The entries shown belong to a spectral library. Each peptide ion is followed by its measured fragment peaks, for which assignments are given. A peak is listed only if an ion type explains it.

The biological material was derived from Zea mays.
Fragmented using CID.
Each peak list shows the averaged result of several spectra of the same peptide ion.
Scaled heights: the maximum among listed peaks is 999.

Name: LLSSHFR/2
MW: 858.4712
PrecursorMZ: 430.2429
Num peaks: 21
225.092 16 int(SH)
227.170 11 b2
285.128 11 int(HF)
294.115 20 int(SSH-H2O)
312.125 48 int(SSH)
317.153 37 y5 2+
322.182 46 y2
373.695 17 y6 2+
425.203 18 int(LSSH)
442.212 44 y3-NH3
459.190 24 int(SSHF)
459.238 86 y3
528.262 10 y4-H2O
529.241 41 y4-NH3
546.269 165 y4
615.289 54 y5-H2O
616.273 132 y5-NH3
633.300 999 y5
728.373 55 y6-H2O
729.362 66 y6-NH3
746.382 365 y6
How sure: 99%

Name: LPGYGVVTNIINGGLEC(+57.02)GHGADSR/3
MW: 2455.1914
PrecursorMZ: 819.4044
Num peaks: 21
211.141 427 b2
262.148 999 y2
268.163 238 b3
278.113 134 int(GYG)
318.140 131 int(PGY)
375.168 271 int(PGYG)
430.175 179 y8 2+
431.225 183 b4
474.237 224 int(PGYGV)
505.234 380 y5
559.325 180 a6
573.298 202 int(PGYGVV)
587.315 294 b6
699.315 175 y7
721.819 184 y14 2+
781.708 141 y23 3+
835.377 117 y16 2+
859.343 222 y8
901.472 178 b9
1215.515 124 y12
1329.551 282 y13
How sure: 99%

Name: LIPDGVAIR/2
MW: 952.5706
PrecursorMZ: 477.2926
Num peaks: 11
228.131 18 int(GVA)
342.206 34 y3-NH3
359.233 36 y3
364.201 141 y7 2+
458.300 26 y4
515.321 365 y5
630.346 616 y6
709.388 31 y7-H2O
710.379 40 y7-NH3
727.398 999 y7
840.487 14 y8
How sure: 99%

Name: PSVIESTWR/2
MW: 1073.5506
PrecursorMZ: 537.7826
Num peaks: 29
185.090 12 b2
256.161 13 a3
266.144 105 b3-H2O
284.155 126 b3
285.154 12 b3 13C
342.196 16 int(VIE)
344.166 33 y2-NH3
361.191 28 y2
369.242 49 a4
397.237 52 b4
445.213 18 y3-NH3
462.238 36 y3
526.280 28 b5
528.768 20 prec-H2O 2+
531.264 14 y4-H2O
532.244 28 y4-NH3
549.270 282 y4
613.309 11 b6
660.300 65 y5-H2O
661.295 31 y5-NH3
678.311 738 y5
773.383 24 y6-H2O
774.373 21 y6-NH3
791.395 999 y6
872.454 15 y7-H2O
873.446 11 y7-NH3
890.463 525 y7
959.480 70 y8-H2O
977.494 907 y8
How sure: 99%